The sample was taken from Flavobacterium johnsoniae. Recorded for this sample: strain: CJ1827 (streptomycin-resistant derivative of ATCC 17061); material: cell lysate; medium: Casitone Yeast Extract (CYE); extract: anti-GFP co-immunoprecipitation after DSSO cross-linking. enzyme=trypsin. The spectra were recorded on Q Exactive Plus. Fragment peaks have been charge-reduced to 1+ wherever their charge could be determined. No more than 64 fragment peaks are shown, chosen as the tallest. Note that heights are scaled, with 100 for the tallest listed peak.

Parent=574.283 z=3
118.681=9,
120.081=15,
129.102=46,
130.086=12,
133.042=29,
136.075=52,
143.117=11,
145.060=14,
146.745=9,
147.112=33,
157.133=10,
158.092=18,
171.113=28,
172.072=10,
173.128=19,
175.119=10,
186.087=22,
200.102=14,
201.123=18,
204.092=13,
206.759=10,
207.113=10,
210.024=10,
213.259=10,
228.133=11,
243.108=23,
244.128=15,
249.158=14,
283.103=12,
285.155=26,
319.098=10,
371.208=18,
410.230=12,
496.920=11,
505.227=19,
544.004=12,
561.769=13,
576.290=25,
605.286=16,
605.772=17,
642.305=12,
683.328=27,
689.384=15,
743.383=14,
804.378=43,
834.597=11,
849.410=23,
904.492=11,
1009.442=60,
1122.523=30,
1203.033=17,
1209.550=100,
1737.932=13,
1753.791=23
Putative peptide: IGNAGVSIC(cam)C(cam)LDDAKK
Confidence: confident, 99%
Modifications: carbamidomethylation on C9 and carbamidomethylation on C10; Share of listed intensity explained: 64%; Bond coverage: 11 of 15; Taxon: Flavobacterium johnsoniae
Identified fragments:
147.112: y1+
576.290: y5+
689.384: y6+
849.410: y7+
1009.442: y8+
505.227: y8++
1122.523: y9+
561.769: y9++
1209.550: y10+
605.286: y10++
683.328: y12++
804.378: y15++
171.113: b2+
285.155: b3+
129.102: y1-H2O+
130.086: y1-NH3+
143.117: a2+
158.092: internal NA-CO
172.072: internal GN
173.128: internal SI-CO
186.087: internal NA
201.123: internal SI
228.133: internal AGV
243.108: internal GNA
244.128: internal GVS
133.042: immonium C(cam)